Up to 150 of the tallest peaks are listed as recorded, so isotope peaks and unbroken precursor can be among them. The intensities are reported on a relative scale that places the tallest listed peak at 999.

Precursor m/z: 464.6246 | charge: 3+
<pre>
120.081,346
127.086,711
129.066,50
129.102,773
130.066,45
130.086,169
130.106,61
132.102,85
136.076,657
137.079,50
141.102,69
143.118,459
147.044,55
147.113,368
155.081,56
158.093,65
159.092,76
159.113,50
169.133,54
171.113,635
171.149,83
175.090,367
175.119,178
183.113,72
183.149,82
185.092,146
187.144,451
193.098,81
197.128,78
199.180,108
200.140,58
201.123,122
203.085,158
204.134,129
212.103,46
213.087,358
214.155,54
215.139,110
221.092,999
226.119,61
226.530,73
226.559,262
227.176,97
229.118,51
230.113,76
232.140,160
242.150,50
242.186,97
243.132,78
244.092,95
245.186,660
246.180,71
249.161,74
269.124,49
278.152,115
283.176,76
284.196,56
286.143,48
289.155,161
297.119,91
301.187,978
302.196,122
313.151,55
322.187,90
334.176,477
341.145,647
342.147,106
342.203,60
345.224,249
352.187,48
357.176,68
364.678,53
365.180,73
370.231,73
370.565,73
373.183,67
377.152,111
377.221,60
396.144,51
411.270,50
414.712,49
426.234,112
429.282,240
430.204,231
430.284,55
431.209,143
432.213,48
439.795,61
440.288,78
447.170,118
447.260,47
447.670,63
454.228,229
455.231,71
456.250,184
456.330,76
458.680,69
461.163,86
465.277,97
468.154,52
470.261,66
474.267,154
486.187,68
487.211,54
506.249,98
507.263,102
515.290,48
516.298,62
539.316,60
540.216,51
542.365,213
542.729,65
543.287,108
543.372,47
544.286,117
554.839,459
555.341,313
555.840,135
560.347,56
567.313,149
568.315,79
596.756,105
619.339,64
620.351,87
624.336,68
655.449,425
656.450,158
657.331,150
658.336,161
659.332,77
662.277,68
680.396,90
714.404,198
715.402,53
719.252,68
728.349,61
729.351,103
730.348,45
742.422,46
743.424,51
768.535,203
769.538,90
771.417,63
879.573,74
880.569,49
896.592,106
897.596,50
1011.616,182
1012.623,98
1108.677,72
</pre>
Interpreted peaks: 129.102 is y1-H2O; 130.086 is y1-NH3; 130.106 is y1-H2O isotope; 143.118 is a2; 147.113 is y1; 171.113 is b2; 204.134 is y2; 283.176 is y3-H2O; 284.196 is b3; 301.187 is y3; 341.145 is internal PDQ; 342.147 is internal PDQ isotope; 357.176 is internal DQI; 370.231 is y10^3; 370.565 is y10^3 isotope; 411.270 is y4-H2O; 429.282 is y4; 430.284 is y4 isotope; 440.288 is y8-NH3^2; 454.228 is internal IPDQ; 455.231 is internal IPDQ isotope; 470.261 is internal DQIL; 542.365 is y5; 543.372 is y5 isotope; 554.839 is y10^2; 555.341 is y10^2 isotope; 555.840 is y10^2 2nd isotope; 567.313 is internal PDQIL; 568.315 is internal PDQIL isotope; 624.336 is b6; 655.449 is y6; 656.450 is y6 isotope; 680.396 is internal PDQILL; 768.535 is y7; 769.538 is y7 isotope; 879.573 is y8-NH3; 880.569 is y8-NH3 isotope; 896.592 is y8; 897.596 is y8 isotope; 1011.616 is y9; 1012.623 is y9 isotope; 1108.677 is y10
Putative peptide: IGIPDQILLKPGK
Conf.: 0.99
PTMs: none
Theoretical neutral mass: 1390.8548 Da
Mass error: -2.0 ppm
Intensity explained: 38%
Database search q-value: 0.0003
Residues the ladder does not order: I1-G2
Probably mixed in: RTDGLNLIEVMK (3+), giving 278.152 is y2; 373.183 is b3; 377.221 is y3; 430.204 is b4; 543.287 is b5; 657.331 is b6

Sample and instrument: The sample derives from Fervidobacterium pennivorans DSM 9078. Experimental condition: strain: DSM 9078; genome: CP003260. Protease: trypsin. MS instrument: Orbitrap Exploris 480.